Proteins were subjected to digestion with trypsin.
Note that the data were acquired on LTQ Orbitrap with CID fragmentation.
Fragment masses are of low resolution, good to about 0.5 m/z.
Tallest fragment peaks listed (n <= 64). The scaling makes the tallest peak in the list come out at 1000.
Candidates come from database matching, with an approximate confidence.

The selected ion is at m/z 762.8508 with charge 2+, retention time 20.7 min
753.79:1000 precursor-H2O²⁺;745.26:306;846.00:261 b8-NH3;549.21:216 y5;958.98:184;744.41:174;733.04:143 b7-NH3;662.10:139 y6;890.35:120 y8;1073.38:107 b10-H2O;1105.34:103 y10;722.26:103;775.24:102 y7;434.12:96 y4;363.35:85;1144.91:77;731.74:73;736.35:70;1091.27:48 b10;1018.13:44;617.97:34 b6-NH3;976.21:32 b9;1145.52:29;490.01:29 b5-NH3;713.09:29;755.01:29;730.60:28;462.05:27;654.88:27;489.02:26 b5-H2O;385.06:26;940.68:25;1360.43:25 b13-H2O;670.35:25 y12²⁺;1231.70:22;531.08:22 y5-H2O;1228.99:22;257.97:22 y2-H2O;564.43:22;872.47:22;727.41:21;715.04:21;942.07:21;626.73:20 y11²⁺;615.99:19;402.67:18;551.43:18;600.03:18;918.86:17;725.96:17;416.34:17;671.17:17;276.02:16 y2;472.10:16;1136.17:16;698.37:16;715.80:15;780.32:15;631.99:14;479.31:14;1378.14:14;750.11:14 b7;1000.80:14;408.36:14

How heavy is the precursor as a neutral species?
The neutral mass is 1523.687 Da, from (m/z − 1.00728) × 2.

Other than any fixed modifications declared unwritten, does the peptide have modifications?
Yes - oxidation on M4.

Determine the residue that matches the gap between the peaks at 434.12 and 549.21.
Measured gap 115.09 versus residue mass 115.03: a match to aspartate (D).

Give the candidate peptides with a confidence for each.
QGSM(+15.99)SQDLLDASEK
Conf.: 99%
Competing matches: none

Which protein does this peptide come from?
Glutamate synthase (NADH) large subunit (C8U37_10539, A0A2T5IMV9), residues 273 to 286.